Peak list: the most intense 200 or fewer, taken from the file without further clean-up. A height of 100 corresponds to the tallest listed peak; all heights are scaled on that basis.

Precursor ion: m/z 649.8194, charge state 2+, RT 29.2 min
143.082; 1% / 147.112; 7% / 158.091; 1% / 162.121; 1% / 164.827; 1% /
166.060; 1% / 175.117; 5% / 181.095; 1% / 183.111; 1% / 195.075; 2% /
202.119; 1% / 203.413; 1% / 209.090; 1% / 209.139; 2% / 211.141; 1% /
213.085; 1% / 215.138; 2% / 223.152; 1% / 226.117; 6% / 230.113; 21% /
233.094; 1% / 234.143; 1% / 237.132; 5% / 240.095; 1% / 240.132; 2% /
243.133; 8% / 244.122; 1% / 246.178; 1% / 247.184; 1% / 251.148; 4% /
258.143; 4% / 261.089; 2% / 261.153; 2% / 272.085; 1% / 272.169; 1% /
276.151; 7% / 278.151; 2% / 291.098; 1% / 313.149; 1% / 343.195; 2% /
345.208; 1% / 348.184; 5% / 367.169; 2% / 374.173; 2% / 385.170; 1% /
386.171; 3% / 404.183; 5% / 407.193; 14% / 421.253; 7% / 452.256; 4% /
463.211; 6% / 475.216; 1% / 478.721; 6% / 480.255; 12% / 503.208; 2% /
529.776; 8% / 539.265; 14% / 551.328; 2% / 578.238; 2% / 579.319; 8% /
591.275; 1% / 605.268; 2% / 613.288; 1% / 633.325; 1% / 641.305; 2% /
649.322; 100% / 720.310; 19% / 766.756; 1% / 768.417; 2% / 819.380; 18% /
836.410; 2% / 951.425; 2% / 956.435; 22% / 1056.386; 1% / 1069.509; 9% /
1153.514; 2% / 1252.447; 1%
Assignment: TQIHVAADDSNK (firm)
Precursor mass error: -1.5 ppm
Intensity explained: 43%
Bonds covered: 9 of 11
Observed mass: 1297.624 Da
Peaks accounted for: 956.44 -> y9, 230.11 -> b2, 720.31 -> y7, 819.38 -> y8, 480.26 -> b4, 1069.51 -> y10, 579.32 -> b5, 421.25 -> internal IHVA, 147.11 -> y1, 478.72 -> y9++, 463.21 -> y4, 348.18 -> y3, 237.13 -> internal HV, 251.15 -> internal IH, 452.26 -> a4, 209.14 -> internal HV-CO, 578.24 -> y5, 641.31 -> precursor-NH3++, 343.20 -> b3, 836.41 -> b8, 551.33 -> a5, 261.15 -> y2, 633.33 -> b6-NH3, 213.09 -> b2-NH3, 223.15 -> internal IH-CO, 202.12 -> a2, 143.08 -> internal AA

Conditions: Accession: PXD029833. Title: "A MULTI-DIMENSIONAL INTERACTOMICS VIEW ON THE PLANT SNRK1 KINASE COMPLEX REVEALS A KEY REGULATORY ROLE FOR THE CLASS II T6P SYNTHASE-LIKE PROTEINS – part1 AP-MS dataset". Sample from Arabidopsis thaliana. The proteins had been digested by trypsin.